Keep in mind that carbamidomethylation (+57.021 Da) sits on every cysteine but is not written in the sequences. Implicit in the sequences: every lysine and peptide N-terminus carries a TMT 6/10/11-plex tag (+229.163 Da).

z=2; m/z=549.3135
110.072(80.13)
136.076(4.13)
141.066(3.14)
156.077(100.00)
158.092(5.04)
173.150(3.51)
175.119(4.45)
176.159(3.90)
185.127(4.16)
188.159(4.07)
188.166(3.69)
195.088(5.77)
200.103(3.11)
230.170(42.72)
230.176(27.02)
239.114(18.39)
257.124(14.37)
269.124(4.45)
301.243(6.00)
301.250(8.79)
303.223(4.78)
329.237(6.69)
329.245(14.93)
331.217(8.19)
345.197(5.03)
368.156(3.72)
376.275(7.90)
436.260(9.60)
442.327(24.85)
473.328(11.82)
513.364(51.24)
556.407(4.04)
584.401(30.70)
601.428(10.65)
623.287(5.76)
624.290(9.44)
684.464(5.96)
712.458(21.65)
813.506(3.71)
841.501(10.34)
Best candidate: VLAAQETH, 99%
PTMs: only the fixed ones; Molecular formula: C45[13C]4H81N12[15N]O15; Calculated monoisotopic mass: 1096.6080 Da; Precursor mass error: +4.1 ppm; Bonds covered: 7 of 7; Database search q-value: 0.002; From protein: Coatomer subunit beta' (COPB2, P35606); Protein positions: 495-502; Organism: Homo sapiens; Observed mass: 1096.612 Da; Specificity: one end was not made by the enzyme; Stretches of unproven order: none
Assigned peaks: 110.072 is Imm-H | 156.077 is y1 | 185.127 is internal LA | 200.103 is internal AQ | 230.170 is tag ion | 239.114 is y2-H2O | 257.124 is y2 | 301.243 is a1 | 329.237 is b1 | 368.156 is y3-H2O | 442.327 is b2 | 513.364 is b3 | 556.407 is a4 | 584.401 is b4 | 684.464 is a5 | 712.458 is b5 | 813.506 is a6 | 841.501 is b6

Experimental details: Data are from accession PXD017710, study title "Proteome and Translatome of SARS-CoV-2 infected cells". The material is from Homo sapiens. Conditions of this sample: run type: fraction series; material: cells; fraction: 2. The peptides result from digestion with trypsin. Peptides were fragmented with HCD and the spectra were recorded on Q Exactive HF.